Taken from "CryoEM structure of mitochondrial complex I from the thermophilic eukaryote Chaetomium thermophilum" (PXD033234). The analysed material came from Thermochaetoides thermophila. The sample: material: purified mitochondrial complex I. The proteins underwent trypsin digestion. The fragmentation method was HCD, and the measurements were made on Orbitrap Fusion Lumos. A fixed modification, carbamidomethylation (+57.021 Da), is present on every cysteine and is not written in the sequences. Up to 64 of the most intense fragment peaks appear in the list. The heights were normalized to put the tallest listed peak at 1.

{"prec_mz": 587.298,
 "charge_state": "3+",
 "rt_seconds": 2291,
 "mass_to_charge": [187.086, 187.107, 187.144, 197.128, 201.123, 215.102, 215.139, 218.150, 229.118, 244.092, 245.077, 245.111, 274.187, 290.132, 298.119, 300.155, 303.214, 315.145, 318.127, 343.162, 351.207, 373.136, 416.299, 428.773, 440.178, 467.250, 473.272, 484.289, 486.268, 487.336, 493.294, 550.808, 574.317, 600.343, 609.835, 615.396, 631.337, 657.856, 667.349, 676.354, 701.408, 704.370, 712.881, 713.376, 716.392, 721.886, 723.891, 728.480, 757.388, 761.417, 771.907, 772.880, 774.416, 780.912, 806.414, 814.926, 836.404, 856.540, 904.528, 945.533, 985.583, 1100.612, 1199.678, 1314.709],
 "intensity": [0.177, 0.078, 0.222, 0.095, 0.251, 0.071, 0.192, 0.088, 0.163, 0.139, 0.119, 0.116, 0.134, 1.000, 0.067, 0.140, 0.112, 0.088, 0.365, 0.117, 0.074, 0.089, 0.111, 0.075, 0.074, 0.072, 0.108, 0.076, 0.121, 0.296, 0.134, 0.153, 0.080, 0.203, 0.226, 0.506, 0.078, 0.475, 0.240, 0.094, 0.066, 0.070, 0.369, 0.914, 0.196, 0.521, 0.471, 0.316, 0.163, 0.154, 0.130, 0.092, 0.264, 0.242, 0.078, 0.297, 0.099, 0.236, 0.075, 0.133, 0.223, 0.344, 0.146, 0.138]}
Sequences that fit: {"MWQDVDEQIQALKR": "99%"}
Modified residues: none; Formula: C76H122N22O24S; Theoretical neutral mass: 1758.8723 Da; Intensity explained: 61%
Assignments: 290.132 = a2 | 713.376 = y12-NH3²⁺ | 721.886 = y12²⁺ | 615.396 = y5 | 657.856 = y11²⁺ | 712.881 = y12-H2O²⁺ | 318.127 = b2 | 1100.612 = y9 | 728.480 = y6 | 814.926 = y13²⁺ | 487.336 = y4 | 856.540 = y7 | 985.583 = y8 | 600.343 = y10²⁺ | 550.808 = y9²⁺ | 1199.678 = y10 | 244.092 = int(QD) | 1314.709 = y11 | 493.294 = y8²⁺ | 245.077 = int(DE) | 343.162 = int(QDV) | 303.214 = y2 | 416.299 = y3 | 373.136 = int(DEQ) | 315.145 = int(WQ) | 806.414 = y13-NH3²⁺ | 187.107 = int(DV-CO) | 484.289 = y8-H2O²⁺ | 428.773 = y7²⁺ | 215.102 = int(DV)